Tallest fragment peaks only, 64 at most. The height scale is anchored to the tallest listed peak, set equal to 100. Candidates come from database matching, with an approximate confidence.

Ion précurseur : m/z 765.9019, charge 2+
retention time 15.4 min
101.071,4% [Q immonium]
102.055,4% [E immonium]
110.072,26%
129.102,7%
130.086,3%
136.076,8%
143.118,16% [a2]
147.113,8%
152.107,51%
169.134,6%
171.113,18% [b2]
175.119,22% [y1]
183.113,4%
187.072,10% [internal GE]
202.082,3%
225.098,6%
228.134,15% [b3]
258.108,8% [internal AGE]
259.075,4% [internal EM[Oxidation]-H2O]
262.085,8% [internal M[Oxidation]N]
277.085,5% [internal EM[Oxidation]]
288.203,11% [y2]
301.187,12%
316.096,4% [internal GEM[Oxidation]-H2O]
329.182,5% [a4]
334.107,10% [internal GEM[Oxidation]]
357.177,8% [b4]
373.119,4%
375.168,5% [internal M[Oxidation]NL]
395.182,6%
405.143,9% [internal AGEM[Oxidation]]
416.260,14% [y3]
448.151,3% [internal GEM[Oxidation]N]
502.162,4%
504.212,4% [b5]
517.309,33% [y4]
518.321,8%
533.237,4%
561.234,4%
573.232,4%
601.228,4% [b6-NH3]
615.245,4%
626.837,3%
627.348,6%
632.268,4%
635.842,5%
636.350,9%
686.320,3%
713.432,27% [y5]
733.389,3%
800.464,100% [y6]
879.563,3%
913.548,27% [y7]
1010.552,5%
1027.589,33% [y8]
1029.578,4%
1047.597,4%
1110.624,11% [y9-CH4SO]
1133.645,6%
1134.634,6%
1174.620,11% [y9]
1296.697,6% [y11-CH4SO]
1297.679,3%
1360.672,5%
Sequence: VAGEM[Oxidation]NLSK[Crotonyl]TQLR
Assignment confidence: 0.99
Precursor mass error: +1.4 ppm; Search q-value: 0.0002; From protein: RNA chaperone ProQ (proQ, Q8XCM4); Measured neutral mass: 1529.789 Da

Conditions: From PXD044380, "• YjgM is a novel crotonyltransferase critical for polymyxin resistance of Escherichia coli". Sample: Escherichia coli. Enzyme: trypsin. These are HCD spectra acquired on Q Exactive.